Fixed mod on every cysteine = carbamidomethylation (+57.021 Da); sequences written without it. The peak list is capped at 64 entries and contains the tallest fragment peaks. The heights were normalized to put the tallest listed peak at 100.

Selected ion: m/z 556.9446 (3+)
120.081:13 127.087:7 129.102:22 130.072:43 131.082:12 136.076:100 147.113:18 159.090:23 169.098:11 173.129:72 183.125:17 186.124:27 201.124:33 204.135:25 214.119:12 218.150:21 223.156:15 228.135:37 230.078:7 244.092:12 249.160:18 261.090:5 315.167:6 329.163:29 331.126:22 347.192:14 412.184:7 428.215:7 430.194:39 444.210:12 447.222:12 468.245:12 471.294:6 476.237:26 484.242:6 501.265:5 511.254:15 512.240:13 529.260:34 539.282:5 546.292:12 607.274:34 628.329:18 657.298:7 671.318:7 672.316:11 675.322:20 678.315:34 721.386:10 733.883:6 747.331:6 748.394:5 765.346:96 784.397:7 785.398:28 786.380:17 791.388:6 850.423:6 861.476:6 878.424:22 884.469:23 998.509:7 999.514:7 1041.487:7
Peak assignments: Y immonium = 136.08; y7 = 765.35; a2 = 173.13; b4 = 430.19; y5 = 607.27; y6 = 678.32; b5 = 529.26; b2 = 201.12; y4 = 476.24; y1-18 = 129.10; int. TND = 331.13; y8 = 878.42; y2 = 218.15; b6 = 628.33; y1 = 147.11; b5-18 = 511.25; y3 = 347.19; b5-17 = 512.24; y9 = 1041.49; int. ND = 230.08; int. NDVV = 428.22; b4-18 = 412.18; b7 = 791.39; b3 = 315.17; y7-18 = 747.33; a5 = 501.27; int. ME = 261.09
Top candidate: VTNDVVYLSAMEEAK, almost certain, 99%
Elemental formula: C72H117N17O26S; Calculated monoisotopic mass: 1667.8076 Da; Matched intensity: 56%; Backbone bonds with an ion: 13 of 14; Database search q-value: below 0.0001; Taxon: Brucella abortus; Stretches of unproven order: V1-T2

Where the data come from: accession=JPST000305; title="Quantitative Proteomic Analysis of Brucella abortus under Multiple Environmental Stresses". The sample is from Brucella abortus. Sample details: strain: 104-M; material: cells. Digest: trypsin. Acquired on Q Exactive.